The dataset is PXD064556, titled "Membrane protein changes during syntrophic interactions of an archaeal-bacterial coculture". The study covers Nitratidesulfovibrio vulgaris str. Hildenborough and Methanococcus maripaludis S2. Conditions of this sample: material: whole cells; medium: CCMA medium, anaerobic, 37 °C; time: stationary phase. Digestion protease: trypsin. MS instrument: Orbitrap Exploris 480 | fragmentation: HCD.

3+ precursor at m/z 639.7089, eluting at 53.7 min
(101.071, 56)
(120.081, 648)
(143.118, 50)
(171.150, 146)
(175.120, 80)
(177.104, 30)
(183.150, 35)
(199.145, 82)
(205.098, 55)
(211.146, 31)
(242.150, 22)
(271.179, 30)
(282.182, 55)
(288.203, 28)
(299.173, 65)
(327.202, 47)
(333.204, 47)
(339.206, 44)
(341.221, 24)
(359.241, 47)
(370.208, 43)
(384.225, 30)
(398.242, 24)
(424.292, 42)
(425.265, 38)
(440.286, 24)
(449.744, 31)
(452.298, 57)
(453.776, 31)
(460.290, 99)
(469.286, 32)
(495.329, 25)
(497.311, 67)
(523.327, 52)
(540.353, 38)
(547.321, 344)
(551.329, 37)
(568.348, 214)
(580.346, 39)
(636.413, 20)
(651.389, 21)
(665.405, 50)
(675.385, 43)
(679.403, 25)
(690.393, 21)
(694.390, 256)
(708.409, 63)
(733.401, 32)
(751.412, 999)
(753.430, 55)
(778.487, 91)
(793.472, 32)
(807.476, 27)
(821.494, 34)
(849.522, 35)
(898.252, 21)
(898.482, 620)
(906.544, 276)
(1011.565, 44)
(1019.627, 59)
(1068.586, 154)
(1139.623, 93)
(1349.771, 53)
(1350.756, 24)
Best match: VVQGLAPLAGLFGFSTALR, very high, 99%
PTMs: none; Calculated monoisotopic mass: 1916.0884 Da; Error: +8.6 ppm; Explained intensity: 86%; Source protein: Elongation factor G (fusA-2, Q72B39); Protein's organism: Nitratidesulfovibrio vulgaris
Matched peaks: Imm-Q (101.071); Imm-F (120.081); a2 (171.150); y1 (175.120); FG-CO internal (177.104); PL-CO internal (183.150); b2 (199.145); FG internal (205.098); PL internal (211.146); GLA internal (242.150); y2-NH3 (271.179); LAP internal (282.182); y2 (288.203); QGL internal (299.173); b3 (327.202); GLAP internal (339.206); y3 (359.241); QGLA internal (370.208); b4 (384.225); VQGL internal (398.242); y8++ (449.744); y4 (460.290); b5 (497.311); a6 (540.353); y5 (547.321); b6 (568.348); b7 (665.405); y13++ (675.385); y6 (694.390); y7-H2O (733.401); y7 (751.412); b8 (778.487); b9 (849.522); y8 (898.482); b10 (906.544); y9 (1011.565); b11 (1019.627); y10 (1068.586); y11 (1139.623); y13 (1349.771)